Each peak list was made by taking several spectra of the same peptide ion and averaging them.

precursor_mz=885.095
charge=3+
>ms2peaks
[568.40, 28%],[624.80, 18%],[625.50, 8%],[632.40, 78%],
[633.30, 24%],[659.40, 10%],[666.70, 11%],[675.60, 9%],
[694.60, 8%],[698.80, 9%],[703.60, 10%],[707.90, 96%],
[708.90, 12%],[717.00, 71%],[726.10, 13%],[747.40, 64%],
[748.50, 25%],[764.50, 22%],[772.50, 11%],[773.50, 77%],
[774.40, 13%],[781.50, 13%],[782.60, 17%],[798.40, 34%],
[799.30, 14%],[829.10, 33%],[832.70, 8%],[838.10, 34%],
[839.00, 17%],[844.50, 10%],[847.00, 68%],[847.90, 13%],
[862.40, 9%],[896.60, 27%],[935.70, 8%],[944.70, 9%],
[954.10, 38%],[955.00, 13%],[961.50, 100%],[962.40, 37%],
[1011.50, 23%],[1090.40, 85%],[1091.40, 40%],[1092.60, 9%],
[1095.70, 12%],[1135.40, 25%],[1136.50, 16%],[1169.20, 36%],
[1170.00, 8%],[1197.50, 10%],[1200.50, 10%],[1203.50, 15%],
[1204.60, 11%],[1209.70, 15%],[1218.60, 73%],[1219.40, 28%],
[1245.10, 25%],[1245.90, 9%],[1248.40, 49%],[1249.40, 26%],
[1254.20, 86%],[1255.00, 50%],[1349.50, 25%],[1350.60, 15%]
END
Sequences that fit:
1) SAAYDFTHELLTTLEVDDPAM[Oxidation]VAK	99%
Intensity explained: 66% | Cleavages seen: 13 of 23 | From protein: HTH-type transcriptional regulator YjdC (yjdC, P0ACU7)
Annotation: {"961.50": "y9", "1254.20": "b23++", "1090.40": "y10", "632.40": "y6", "773.50": "b14-H2O++", "1218.60": "b22++", "847.00": "b15++", "747.40": "y7", "1248.40": "b11 or y22++", "1091.40": "y10 13C", "954.10": "b17++", "962.40": "y9 13C", "1169.20": "b21++", "568.40": "b10++", "896.60": "b16++", "1135.40": "b10", "1349.50": "b12", "1245.10": "b23-H2O++", "748.50": "y7 13C", "633.30": "y6 13C", "1011.50": "b18++", "624.80": "b11++", "782.60": "b14++", "1136.50": "b10 13C", "1350.60": "b12 13C", "1209.70": "b22-H2O++", "1203.50": "y11", "726.10": "b13++", "1095.70": "b20++", "1204.60": "y11 13C", "703.60": "y13++", "862.40": "y8", "675.60": "b12++"}

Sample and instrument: The sample derives from Escherichia coli. Fragmentation | CID. Fragment masses are of low resolution, good to about 0.5 m/z.